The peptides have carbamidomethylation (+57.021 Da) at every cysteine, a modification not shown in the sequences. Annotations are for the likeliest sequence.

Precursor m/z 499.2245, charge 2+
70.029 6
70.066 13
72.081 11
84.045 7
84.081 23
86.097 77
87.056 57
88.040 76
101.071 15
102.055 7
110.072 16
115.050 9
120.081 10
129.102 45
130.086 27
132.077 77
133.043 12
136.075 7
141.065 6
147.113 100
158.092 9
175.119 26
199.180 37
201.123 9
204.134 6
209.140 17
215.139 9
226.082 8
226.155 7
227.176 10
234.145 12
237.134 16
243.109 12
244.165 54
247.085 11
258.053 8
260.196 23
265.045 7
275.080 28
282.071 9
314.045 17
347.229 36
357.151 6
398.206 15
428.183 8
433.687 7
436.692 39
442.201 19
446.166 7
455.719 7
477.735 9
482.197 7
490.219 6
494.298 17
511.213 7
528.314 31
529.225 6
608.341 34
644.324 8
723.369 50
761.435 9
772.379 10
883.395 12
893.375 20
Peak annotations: y1 +K = 147.113; y2 +I = 260.196; y3 +S = 347.229; y4 +F = 494.298; y5 +N = 608.341; y6 +D = 723.369; y7 +C = 883.395; y7 2+ = 442.201; b2 +NC = 275.080; y1-H2O = 129.102; y1-NH3 = 130.086; y7-NH3 2+ = 433.687; b2-NH3 = 258.053; a1 = 87.056; a2 = 247.085; precursor-H2O 2+ = 490.219; int. SI = 201.123; imm. K-NH3 = 84.081; imm. L/I = 86.097; imm. D = 88.040; imm. F = 120.081; imm. C(cam) = 133.043
Hits:
- NCDNFSIK (99%)
PTMs: only the fixed ones
Calculated monoisotopic mass: 996.4335 Da
Bonds covered: 7 of 7
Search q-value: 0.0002
Source protein: Cytoplasmic aconitate hydratase (PSYICH_LOCUS13773, A0A9P0DBD9)
Species: Psylliodes chrysocephalus
Measured neutral mass: 996.434 Da
Residues the ladder does not order: none

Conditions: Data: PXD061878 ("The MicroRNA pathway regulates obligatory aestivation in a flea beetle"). Organism: Psylliodes chrysocephalus. The peptides result from digestion with trypsin. Fragment spectra were generated by HCD and measured on Q Exactive.